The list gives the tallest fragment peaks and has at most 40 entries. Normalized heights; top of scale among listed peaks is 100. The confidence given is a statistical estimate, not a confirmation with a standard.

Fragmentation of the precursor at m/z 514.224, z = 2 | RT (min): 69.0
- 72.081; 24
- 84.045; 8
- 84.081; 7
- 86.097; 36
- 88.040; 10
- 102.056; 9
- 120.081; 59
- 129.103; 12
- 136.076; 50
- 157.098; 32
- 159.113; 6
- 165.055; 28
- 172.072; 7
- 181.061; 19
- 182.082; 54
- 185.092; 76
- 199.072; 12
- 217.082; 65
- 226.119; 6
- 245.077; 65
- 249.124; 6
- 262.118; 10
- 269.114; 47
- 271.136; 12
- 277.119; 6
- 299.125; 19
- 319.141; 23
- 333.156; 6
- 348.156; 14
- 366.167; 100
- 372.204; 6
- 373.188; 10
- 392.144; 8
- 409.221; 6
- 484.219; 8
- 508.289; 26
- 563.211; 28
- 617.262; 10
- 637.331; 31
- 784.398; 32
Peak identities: 72.081 [imm V] | 84.045 [imm E-H2O] | 88.040 [a1] | 102.056 [imm E] | 120.081 [imm F] | 129.103 [internal GV-CO] | 136.076 [imm Y] | 157.098 [internal GV] | 172.072 [internal NG] | 182.082 [y1] | 185.092 [internal PS] | 217.082 [a2] | 245.077 [b2] | 249.124 [internal EF-CO] | 262.118 [internal FN] | 269.114 [y2] | 277.119 [internal EF] | 319.141 [internal FNG] | 348.156 [y3-H2O] | 366.167 [y3] | 392.144 [b3] | 563.211 [b5]
Best match: DEFNGVPSY
Est. probability: 0.99
Modified residues: none
Chemical formula: C46H62N10O17
Calculated mass: 1026.4294 Da
Source protein: SKA complex subunit 1 (SKA1, Q96BD8)
Organism: Homo sapiens
Measured neutral mass: 1026.433 Da
Order not shown by the fragments: D1-E2, N4-G5

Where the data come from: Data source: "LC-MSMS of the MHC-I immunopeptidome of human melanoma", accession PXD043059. The sample originates from Homo sapiens. Recorded for this sample: extract: MHC class I immunoprecipitated peptides. No digest: the peptides were measured without adding a protease. MS used: orbitrap.